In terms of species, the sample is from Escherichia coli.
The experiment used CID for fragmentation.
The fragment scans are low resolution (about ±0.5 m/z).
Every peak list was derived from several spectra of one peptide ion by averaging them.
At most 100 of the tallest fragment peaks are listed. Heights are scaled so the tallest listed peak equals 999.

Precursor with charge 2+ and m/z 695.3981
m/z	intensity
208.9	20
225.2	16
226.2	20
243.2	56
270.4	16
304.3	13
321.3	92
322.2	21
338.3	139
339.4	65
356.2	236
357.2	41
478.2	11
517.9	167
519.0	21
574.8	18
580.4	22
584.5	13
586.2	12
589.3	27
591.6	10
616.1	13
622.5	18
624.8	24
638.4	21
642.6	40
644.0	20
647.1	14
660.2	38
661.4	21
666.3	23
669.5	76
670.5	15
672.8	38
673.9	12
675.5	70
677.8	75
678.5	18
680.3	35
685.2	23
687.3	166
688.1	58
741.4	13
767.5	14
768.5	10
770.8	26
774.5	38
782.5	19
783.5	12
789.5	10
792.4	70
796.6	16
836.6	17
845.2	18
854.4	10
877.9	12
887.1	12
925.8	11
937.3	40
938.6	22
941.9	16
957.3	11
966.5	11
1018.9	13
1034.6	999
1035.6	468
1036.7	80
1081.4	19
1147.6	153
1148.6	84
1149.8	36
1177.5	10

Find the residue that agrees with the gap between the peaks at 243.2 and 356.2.
It works out to 113.0, which fits leucine or isoleucine (L/I) (residue mass 113.1).

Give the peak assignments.
- 1034.6: y_8
- 1035.6: y_8+i
- 356.2: b_3
- 517.9: y_8^2
- 687.3: prec-17^2
- 1147.6: y_9
- 338.3: y_2 or b_3-18
- 321.3: y_2-17
- 1148.6: y_9+i
- 669.5: a_6
- 675.5: y_5-18
- 792.4: b_7-18
- 243.2: b_2
- 357.2: b_3+i
- 680.3: b_6-17
- 580.4: y_4
- 638.4: y_10^2
- 226.2: b_2-17

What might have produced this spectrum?
NKLPPFIEIYR
How sure: 99%
Competing matches: nothing close